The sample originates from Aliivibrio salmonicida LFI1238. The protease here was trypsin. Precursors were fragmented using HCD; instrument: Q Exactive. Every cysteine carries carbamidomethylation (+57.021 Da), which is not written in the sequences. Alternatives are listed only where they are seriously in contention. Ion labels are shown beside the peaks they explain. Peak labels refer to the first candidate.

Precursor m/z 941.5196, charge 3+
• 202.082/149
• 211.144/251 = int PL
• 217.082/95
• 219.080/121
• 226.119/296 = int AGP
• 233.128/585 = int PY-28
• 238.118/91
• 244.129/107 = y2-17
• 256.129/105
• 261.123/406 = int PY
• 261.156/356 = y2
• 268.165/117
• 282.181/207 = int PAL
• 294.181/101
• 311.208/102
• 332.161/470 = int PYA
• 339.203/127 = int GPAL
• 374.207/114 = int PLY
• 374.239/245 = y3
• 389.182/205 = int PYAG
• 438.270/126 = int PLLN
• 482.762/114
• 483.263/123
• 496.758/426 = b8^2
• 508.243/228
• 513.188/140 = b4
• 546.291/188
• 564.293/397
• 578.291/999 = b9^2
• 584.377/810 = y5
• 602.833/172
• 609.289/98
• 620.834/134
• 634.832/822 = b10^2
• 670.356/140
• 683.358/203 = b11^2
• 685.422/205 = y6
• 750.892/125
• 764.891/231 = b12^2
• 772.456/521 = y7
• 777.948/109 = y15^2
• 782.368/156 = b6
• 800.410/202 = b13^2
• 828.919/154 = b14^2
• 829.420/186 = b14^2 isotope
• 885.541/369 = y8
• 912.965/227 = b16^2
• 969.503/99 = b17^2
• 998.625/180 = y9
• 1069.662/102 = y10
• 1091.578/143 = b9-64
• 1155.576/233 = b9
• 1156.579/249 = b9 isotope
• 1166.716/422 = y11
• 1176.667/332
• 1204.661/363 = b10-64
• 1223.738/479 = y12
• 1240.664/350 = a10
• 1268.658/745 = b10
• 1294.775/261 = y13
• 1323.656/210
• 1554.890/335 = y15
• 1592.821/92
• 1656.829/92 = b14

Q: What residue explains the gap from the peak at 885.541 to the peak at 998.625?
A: Gap 113.084: leucine or isoleucine (L/I), residue mass 113.084.

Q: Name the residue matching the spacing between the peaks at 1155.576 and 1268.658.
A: It works out to 113.082, which fits leucine or isoleucine (L/I) (residue mass 113.084).

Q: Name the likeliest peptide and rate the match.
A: M[Oxidation]NNHIRPLYIPYAGPALLSTPLLNK
Reliability: 99%
Alternatives: none close

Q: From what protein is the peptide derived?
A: NAD-dependent malic enzyme (maeA, B6EK11), residues 1 to 25.

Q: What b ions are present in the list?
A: b4, b6, b8, b9, b10, b11, b12, b13, b14, b16 and b17.

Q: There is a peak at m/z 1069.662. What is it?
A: The peak at m/z 1069.662 belongs to y10, i.e. the last 10 residues (ALLSTPLLNK), charge 1+.

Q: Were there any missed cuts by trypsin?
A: None were missed.